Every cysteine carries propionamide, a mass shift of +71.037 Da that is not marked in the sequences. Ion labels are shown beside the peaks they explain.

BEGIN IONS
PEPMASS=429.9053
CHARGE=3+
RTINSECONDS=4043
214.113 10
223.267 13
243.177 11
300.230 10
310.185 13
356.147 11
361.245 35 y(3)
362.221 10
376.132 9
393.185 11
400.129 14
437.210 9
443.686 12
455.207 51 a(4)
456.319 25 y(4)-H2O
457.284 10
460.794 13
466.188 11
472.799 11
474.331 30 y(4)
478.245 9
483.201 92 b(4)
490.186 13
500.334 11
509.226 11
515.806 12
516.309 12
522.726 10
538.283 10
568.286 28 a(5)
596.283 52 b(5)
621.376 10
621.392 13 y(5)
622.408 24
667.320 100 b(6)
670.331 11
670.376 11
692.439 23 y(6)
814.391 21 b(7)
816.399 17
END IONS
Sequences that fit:
1. (pyro)-EFSHIAFLTIK	more likely than not, 70%

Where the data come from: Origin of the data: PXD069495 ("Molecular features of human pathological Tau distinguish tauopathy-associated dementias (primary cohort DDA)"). Origin (species): Homo sapiens. The sample: material: cerebral cortex; clinical group: chronic traumatic encephalopathy; extract: sarkosyl-insoluble fraction. Peptides were generated by digestion with trypsin. The instrument in this experiment was timsTOF Pro.